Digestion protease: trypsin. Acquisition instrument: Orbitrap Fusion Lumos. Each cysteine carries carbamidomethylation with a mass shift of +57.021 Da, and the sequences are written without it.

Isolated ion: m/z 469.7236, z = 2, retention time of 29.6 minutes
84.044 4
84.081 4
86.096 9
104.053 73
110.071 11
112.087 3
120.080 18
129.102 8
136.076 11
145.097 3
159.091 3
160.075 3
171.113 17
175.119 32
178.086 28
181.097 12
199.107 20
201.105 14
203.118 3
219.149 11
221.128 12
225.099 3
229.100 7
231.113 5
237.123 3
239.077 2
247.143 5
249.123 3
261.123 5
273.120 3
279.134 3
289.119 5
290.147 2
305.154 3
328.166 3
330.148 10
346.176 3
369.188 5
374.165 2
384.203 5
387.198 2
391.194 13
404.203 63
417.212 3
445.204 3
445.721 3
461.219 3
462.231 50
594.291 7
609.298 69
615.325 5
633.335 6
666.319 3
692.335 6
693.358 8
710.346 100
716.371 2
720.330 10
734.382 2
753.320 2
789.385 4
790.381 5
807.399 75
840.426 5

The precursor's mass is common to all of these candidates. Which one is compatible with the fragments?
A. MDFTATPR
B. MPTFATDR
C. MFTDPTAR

Choice B, MPTFATDR.

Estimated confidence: 99%
Assignments: 104.05 Imm-M, 112.09 Imm-R-NH3, 120.08 Imm-F, 171.11 internal PT-CO, 175.12 y1, 181.10 internal PT-H2O, 199.11 internal PT, 201.11 a2, 221.13 internal TF-CO, 229.10 b2, 231.11 internal TF-H2O, 249.12 internal TF, 273.12 y2-NH3, 290.15 y2, 305.15 y5^2+, 328.17 internal PTF-H2O, 330.15 b3, 346.18 internal PTF, 374.17 y3-NH3, 391.19 y3, 404.20 y7^2+, 417.21 internal PTFA, 445.20 y4-NH3, 462.23 y4, 609.30 y5, 692.34 y6-H2O, 710.35 y6, 789.39 y7-H2O, 807.40 y7